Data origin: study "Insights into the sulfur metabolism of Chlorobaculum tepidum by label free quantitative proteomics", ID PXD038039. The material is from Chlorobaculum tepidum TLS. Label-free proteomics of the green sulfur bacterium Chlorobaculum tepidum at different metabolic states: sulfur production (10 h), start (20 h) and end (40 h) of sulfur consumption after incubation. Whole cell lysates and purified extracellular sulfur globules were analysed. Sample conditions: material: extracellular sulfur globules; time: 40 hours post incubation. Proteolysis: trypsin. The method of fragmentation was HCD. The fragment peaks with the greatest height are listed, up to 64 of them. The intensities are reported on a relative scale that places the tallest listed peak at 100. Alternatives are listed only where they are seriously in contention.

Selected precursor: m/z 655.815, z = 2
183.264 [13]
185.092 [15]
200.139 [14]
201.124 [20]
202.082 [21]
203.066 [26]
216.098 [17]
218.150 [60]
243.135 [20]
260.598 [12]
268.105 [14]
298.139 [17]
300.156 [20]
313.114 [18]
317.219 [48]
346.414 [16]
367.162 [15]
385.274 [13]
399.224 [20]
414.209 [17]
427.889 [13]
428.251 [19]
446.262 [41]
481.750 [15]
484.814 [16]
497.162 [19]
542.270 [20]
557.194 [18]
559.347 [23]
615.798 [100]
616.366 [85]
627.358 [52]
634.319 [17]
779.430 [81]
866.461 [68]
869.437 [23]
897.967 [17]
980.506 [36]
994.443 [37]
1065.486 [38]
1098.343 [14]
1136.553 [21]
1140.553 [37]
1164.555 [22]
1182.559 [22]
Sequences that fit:
* GASDNSYGIEVAK (confidence 99%)
Modifications: none
Share of listed intensity explained: 55%
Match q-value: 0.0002
Protein's organism: Chlorobaculum tepidum
Measured neutral mass: 1309.615 Da
Order not fixed by the main ion series: G1-A2, A12-K13
Peak assignments:
y2	218.15
y3	317.22
y4	446.26
y5	559.35
y6	616.37
y7	779.43
y8	866.46
y9	980.51
y11	1182.56
b3	216.10
y2-H2O	200.14
y2-NH3	201.12
y4-H2O	428.25
y9-H2O++	481.75
y11-H2O	1164.56
b4-H2O	313.11
NS internal	202.08
SD internal	203.07
IE internal	243.14
GIE internal	300.16
GIEV internal	399.22